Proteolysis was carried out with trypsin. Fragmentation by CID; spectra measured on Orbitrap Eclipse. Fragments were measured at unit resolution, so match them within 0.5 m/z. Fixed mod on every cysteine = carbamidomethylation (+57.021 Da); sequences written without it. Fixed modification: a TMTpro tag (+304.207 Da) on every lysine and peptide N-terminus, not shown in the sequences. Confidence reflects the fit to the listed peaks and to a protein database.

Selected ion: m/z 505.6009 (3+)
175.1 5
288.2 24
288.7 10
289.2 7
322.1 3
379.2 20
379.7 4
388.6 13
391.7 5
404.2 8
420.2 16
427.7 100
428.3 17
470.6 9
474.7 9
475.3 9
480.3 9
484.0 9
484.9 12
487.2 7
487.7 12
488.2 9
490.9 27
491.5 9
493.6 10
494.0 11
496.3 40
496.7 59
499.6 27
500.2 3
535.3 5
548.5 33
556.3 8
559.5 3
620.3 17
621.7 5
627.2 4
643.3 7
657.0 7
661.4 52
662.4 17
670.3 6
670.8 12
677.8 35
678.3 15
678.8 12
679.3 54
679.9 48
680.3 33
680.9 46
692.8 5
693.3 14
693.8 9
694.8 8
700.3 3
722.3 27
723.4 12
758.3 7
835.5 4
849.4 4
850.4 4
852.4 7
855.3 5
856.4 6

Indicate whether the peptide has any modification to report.
No, nothing to report.

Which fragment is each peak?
{"y1 +R": 175.1, "y3 +QT": 404.2, "y6 +GTV": 661.4, "y7^2 +D": 388.6, "y8^2 +Y": 470.6, "y9^2 +R": 548.5, "b1 +D": 420.2, "b2^2 +R": 288.7, "b4^2 +YD": 427.7, "b7^2 +GTV": 556.3, "b8^2 +Q": 620.3, "b9^2 +T": 670.8, "y6-18": 643.3, "p-18^3": 499.6, "y6 M+1": 662.4}

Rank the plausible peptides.
DRYDGTVQTR - 0.99

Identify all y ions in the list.
y1, y3, y6, y7, y8 and y9.

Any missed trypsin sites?
The count is 1, after R2.